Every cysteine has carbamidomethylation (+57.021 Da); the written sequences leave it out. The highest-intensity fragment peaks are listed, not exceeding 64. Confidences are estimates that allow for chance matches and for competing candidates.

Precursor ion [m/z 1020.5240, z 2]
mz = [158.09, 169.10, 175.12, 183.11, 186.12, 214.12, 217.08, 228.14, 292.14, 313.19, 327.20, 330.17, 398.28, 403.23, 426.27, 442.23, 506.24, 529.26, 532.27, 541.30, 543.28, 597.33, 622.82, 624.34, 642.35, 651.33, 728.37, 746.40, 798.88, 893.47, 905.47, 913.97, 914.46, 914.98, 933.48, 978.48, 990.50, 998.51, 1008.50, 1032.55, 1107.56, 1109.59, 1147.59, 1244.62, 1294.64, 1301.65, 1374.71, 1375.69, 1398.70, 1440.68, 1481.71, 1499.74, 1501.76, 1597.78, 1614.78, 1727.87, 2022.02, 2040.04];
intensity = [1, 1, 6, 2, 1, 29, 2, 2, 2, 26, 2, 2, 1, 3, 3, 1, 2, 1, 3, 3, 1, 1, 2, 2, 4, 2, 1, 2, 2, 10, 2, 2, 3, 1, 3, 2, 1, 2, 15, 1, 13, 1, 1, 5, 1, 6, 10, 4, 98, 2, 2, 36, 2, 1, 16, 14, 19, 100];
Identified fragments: 2040.04 -> p, 1398.70 -> y_12, 1499.74 -> y_13, 214.12 -> b_2, 313.19 -> b_3, 1614.78 -> y_14, 1008.50 -> y_8, 1727.87 -> y_15, 1107.56 -> y_9, 893.47 -> y_7, 175.12 -> y_1, 1301.65 -> y_11, 1244.62 -> y_10, 642.35 -> b_6, 403.23 -> y_3, 426.27 -> b_4, 914.46 -> y_16++ iso1, 532.27 -> y_4, 933.48 -> b_9, 541.30 -> b_5, 905.47 -> a_9, 330.17 -> internal IDT, 913.97 -> y_16++, 624.34 -> b_6-H2O, 622.82 -> y_10++, 746.40 -> y_6, 292.14 -> internal PGH, 651.33 -> y_11++, 327.20 -> internal NVI, 217.08 -> internal DT, 798.88 -> y_14-H2O++, 506.24 -> internal PGHVD, 990.50 -> y_8-H2O, 1032.55 -> b_10, 398.28 -> a_4, 158.09 -> y_1-NH3, 1147.59 -> b_11, 186.12 -> a_2, 442.23 -> internal NVID, 1294.64 -> b_12
ID: VNVIDTPGHVDFTIEVER
Probability: 99%
Modified residues: none
Precursor error: +0.5 ppm
Share of listed intensity explained: 89%
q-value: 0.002
Species: Pseudomonas aeruginosa
Order not fixed by the main ion series: V1-N2, T13-I14, V16-E17

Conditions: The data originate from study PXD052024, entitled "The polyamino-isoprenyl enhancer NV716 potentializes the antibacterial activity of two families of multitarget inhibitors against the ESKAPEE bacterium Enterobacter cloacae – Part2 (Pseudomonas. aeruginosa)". Sample: Pseudomonas aeruginosa BWHPSA046. Experimental condition: strain: PAO1; material: total cell lysate; extract: streptavidin enrichment of desthiobiotin-clicked proteins. The digesting enzyme was trypsin. Tandem mass spectra were obtained on Q Exactive Plus. Charge deconvolution was applied to those fragments whose charge was readable.